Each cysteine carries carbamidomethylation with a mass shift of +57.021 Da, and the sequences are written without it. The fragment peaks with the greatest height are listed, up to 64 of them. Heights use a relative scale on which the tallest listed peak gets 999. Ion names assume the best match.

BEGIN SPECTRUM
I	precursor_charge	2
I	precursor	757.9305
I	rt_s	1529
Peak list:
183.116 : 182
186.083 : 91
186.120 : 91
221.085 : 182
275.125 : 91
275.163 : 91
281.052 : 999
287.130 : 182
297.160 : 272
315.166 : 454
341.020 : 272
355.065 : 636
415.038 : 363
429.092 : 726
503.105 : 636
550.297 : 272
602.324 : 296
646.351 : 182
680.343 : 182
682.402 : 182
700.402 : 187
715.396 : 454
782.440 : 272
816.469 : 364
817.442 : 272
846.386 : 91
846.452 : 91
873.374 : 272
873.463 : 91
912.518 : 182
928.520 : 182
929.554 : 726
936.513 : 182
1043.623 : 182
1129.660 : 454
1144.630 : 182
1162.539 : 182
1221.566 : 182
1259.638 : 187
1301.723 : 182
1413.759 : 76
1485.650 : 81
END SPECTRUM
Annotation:
- 602.324: y5+
- 715.396: y6+
- 816.469: y7+
- 929.554: y8+
- 1129.660: y10+
- 1301.723: y12+
- 315.166: b3+
- 912.518: y8-NH3+
- 297.160: b3-H2O+
- 782.440: b8-H2O+
Possible identities:
#1 VNTASLITLVNNQK	0.99
Monoisotopic mass: 1513.8464 Da
Mass error: +0.0 ppm
Cleavages seen: 7 of 13
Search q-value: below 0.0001
Neutral mass: 1513.846 Da
Order not fixed by the main ion series: V1-N2, S5-L6, V10-K14

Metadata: Sample details: organism: Schwanniomyces etchellsii; strain: CECT 11406; material: yeast cells. The proteins had been digested by trypsin. The mass spectrometer was TripleTOF 6600+.